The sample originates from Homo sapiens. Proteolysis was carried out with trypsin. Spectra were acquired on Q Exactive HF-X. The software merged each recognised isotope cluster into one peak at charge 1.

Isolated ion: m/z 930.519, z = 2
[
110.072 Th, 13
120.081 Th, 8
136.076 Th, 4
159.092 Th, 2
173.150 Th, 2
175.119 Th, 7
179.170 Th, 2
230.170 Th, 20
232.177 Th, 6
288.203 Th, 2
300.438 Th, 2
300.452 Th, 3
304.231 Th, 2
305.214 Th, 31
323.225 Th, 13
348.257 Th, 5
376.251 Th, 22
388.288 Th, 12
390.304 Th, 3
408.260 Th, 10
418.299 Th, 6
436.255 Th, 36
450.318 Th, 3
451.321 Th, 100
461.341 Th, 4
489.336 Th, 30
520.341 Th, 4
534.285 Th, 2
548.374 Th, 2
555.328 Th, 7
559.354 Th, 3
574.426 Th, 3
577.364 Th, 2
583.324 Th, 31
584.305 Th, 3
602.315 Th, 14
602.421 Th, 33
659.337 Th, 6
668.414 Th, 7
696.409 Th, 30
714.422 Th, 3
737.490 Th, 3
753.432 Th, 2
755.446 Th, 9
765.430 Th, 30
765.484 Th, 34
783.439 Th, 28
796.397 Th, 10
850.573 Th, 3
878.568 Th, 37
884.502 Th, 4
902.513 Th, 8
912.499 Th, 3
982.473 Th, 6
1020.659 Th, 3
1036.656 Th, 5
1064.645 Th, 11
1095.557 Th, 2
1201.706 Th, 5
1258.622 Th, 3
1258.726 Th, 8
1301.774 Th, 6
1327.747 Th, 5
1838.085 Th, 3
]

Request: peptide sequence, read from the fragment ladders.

Since the precursor at m/z 930.519 has charge 2+, its neutral mass is 1859.023 Da.

y-ion series, C-terminus onward, starting at 19.018 (water plus a proton):
y1 451.321: +432.303 = K(+304.21)
y2 602.315: +150.994 = C(+47.98)
y3 659.337: +57.022 = G
y4 796.397: +137.060 = H
y5 982.473: +186.076 = W
y6 1095.557: +113.084 = L/I
y7 1258.622: +163.065 = Y
Subtract the last y ion from the whole peptide (MH+): 601.41 = a gap of unknown composition

We read the b series from the N-terminus, starting from a proton (1.007):
b1 376.251: +375.244 = A with the terminal +304.21
b2 489.336: +113.085 = L/I
b3 602.421: +113.085 = L/I
b4 765.484: +163.063 = Y
b5 878.568: +113.084 = L/I
b6 1064.645: +186.077 = W
b7 1201.706: +137.061 = H
b8 1258.726: +57.020 = G
Step from the last b ion to MH+ less water: 583.29 = a gap of unknown composition

Peptide: (tmtpro)-ALIYLWHGC(triox)K(tmtpro) | calculated mass: 1859.026 Da. The ladders do not distinguish L from I.

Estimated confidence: highly likely
What each peak is:
110.072: immonium H
136.076: immonium Y
159.092: immonium W
305.214: tag ion
348.257: a1
376.251: b1
451.321: y1
461.341: a2
489.336: b2
574.426: a3
584.305: y2-H2O
602.315: y2
602.421: b3
659.337: y3
737.490: a4
765.484: b4
796.397: y4
850.573: a5
878.568: b5
982.473: y5
1036.656: a6
1064.645: b6
1095.557: y6
1201.706: b7
1258.622: y7
1258.726: b8